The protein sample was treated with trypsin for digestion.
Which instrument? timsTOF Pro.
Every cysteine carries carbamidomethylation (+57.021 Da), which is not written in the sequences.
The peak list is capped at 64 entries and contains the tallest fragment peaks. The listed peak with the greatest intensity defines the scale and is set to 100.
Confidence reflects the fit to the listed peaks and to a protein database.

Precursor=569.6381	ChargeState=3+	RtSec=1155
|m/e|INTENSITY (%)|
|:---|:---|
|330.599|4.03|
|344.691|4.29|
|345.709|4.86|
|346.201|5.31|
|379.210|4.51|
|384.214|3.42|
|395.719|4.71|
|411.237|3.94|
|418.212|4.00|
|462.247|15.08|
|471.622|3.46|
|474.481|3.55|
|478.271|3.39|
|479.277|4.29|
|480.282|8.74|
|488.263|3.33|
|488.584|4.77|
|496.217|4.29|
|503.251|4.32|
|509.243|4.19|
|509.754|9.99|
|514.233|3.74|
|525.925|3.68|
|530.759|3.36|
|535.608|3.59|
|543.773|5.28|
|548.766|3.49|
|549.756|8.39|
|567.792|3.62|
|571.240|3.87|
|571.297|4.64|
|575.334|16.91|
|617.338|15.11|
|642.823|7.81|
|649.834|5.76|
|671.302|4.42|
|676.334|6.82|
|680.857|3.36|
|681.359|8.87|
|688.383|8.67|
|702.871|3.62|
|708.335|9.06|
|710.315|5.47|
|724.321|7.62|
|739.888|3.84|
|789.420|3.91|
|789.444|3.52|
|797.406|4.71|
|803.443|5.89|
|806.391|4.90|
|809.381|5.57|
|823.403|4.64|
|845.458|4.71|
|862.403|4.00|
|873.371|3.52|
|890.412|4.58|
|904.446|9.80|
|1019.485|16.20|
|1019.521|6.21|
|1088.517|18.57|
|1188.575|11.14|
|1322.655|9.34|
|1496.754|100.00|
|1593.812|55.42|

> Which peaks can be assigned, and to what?
480.282,y_4
617.338,y_5
688.383,y_6
344.691,y_6 2+
789.420,y_7
904.446,y_8
1019.485,y_9
1496.754,y_13
1593.812,y_14
797.406,y_14 2+
462.247,b_4
575.334,b_5
803.443,b_7
1019.521,b_9
649.834,b_12 2+
739.888,y_13-H2O 2+
379.210,int(AHAV)

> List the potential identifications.
LPHNILDDTAHAVYK, probability 0.99

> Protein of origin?
Small heat shock protein HSP20 (PBANKA_0714300, A0A509AGM6), residues 133 to 147.

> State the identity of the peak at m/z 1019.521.
m/z 1019.521 is labelled b_9, which refers to the first 9 residues (LPHNILDDT), charge 1+.